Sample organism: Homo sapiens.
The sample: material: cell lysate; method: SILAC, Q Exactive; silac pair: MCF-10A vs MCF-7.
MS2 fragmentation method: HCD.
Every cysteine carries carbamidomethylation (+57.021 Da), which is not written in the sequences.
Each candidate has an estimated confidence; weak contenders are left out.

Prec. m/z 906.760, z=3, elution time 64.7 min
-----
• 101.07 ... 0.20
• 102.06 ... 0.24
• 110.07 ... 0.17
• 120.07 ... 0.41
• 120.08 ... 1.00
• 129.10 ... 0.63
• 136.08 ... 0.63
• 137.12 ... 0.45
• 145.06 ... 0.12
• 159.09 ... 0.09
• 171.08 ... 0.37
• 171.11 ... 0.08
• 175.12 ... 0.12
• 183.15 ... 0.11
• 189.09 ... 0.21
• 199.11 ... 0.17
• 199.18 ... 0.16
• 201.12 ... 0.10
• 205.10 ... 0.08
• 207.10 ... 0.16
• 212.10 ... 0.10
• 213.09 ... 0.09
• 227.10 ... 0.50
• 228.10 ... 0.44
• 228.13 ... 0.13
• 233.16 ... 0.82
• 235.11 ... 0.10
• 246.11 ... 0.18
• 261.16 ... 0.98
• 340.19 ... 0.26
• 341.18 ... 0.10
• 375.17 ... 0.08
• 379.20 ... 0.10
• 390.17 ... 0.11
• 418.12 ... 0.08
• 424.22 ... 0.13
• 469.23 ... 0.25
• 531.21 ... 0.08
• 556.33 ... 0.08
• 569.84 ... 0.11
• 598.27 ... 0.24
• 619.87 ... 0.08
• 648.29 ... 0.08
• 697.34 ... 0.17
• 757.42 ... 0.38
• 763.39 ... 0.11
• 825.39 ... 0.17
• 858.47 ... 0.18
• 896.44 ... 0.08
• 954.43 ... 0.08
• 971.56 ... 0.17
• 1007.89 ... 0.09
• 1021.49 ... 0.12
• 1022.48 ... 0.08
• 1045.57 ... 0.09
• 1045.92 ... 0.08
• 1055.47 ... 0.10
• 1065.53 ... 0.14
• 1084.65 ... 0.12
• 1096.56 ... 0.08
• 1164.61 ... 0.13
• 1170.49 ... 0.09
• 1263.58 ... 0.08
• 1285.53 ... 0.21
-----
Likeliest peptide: IFYPEIEEVQALDDTERGSGGFGST picked at isotope +1
Match confidence: 90%
Formula: C119H177N29O44
Bonds covered: 11 of 24
Protein's organism: Homo sapiens
Precursor neutral mass: 2717.258 Da (M+1 peak)
Residues the ladder does not order: I1-F2, P4-I6, V9-L12, R17-G23
Labelled peaks: {"y1 +T": 120.07, "y2 +S": 207.10, "y9": 825.39, "y10 +E": 954.43, "y11 +T": 1055.47, "y12 +D": 1170.49, "y13 +D": 1285.53, "b2 +IF": 261.16, "b3 +Y": 424.22, "b6 +PEI": 763.39, "b8 +EE": 1021.49, "y1-H2O": 102.06, "y2-H2O": 189.09, "y3-H2O": 246.11, "a2": 233.16, "int. GS": 145.06, "int. PE-CO": 199.11, "int. GF": 205.10, "int. PE": 227.10, "int. VQ": 228.13, "int. PEI": 340.19, "int. YPE": 390.17, "int. PEIE": 469.23, "int. PEIEE": 598.27, "int. PEIEEV": 697.34, "immonium Q": 101.07, "immonium F": 120.08, "immonium Y": 136.08}